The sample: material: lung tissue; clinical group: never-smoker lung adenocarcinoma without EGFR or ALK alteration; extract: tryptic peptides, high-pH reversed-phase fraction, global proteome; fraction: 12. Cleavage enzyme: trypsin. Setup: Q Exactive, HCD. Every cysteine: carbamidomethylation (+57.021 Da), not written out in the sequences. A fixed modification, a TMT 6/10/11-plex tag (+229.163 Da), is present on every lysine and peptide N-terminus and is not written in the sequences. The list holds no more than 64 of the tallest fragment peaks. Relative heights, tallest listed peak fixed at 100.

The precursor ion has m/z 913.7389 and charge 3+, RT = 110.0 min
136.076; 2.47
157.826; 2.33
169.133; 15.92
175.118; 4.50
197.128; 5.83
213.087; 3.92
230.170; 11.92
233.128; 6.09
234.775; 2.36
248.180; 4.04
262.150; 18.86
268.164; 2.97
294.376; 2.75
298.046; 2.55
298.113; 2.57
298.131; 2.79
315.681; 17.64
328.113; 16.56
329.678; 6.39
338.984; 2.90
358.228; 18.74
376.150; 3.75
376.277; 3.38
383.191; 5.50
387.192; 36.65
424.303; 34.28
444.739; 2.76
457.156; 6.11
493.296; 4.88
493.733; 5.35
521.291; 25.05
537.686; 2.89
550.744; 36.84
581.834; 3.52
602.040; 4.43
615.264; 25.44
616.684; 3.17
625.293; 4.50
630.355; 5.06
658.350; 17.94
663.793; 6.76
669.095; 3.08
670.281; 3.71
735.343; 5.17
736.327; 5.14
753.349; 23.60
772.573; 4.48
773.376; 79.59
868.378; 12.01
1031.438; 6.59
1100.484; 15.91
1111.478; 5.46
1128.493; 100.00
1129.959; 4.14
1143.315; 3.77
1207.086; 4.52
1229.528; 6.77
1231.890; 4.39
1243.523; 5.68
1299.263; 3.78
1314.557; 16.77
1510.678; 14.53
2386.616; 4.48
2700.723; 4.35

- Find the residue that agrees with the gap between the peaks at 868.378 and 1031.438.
  Observed difference: 163.060. Matching residue: tyrosine (Y). Residue mass: 163.063.

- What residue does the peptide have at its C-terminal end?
  Arginine, symbol R.

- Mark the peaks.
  {"136.076": "immonium Y", "169.133": "internal PV-CO", "175.118": "y1", "197.128": "internal PV", "213.087": "internal DP", "230.170": "whole tag", "262.150": "y2", "268.164": "internal PVA", "328.113": "internal DPD", "329.678": "b3++", "358.228": "b1", "376.150": "internal DPY", "383.191": "internal PVAD", "387.192": "b4++", "457.156": "internal PDDE", "493.296": "a2", "521.291": "b2", "550.744": "b7++", "615.264": "b8++", "625.293": "y5", "630.355": "a3", "658.350": "b3", "663.793": "b9++", "735.343": "y6-H2O", "736.327": "y6-NH3", "753.349": "y6", "773.376": "b4", "868.378": "y7", "1031.438": "y8", "1100.484": "b7", "1128.493": "y9", "1229.528": "b8", "1243.523": "y10", "1314.557": "y11", "1510.678": "y13"}

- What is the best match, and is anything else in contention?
  QYHDPDDEPVADPYDQSFESR
Reliability: 0.99
Alternatives: -